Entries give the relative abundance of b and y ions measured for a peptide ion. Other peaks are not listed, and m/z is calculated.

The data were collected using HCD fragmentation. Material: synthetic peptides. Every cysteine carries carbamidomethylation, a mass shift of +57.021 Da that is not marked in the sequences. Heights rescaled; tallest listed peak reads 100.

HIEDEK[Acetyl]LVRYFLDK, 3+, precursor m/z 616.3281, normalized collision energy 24
147.1128 25 y1+
251.1503 44 b2+
262.1397 18 y2+
375.2238 2 y3+
397.6876 2 b6++
495.2198 10 b4+
581.8144 2 b9++
612.3610 10 y9++
624.2624 2 b5+
663.3461 9 b10++
676.8823 14 y10++
734.3958 10 y11++
736.8802 20 b11++
793.4223 16 b12++
798.9171 100 y12++
850.9358 54 b13++
855.4590 62 y13++
907.4520 2 b7+
940.5251 2 y7+
1006.5204 2 b8+

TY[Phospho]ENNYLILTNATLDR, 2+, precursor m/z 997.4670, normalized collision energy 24
175.1190 6 y1+
290.1459 7 y2+
345.0846 14 b2+
403.2299 7 y3+
474.1272 11 b3+
504.2776 11 y4+
575.3148 9 y5+
588.1701 8 b4+
689.3577 18 y6+
702.2131 13 b5+
790.4053 48 y7+
825.4283 1 y14++
865.2764 21 b6+
903.4894 100 y8+
978.3605 17 b7+
1016.5735 55 y9+
1091.4445 19 b8+
1129.6576 47 y10+
1204.5286 8 b9+
1292.7208 15 y11+
1305.5763 2 b10+
1406.7638 8 y12+
1490.6562 2 b12+
1520.8068 5 y13+
1649.8494 6 y14+

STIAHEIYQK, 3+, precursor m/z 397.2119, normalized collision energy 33
147.1128 81 y1+
189.0870 33 b2+
275.1714 23 y2+
409.2138 100 y6++
438.2347 45 y3+
444.7323 62 y7++
501.2744 14 y8++
510.2671 3 b5+
551.3188 34 y4+
639.3097 4 b6+
680.3614 56 y5+
817.4203 28 y6+
888.4574 24 y7+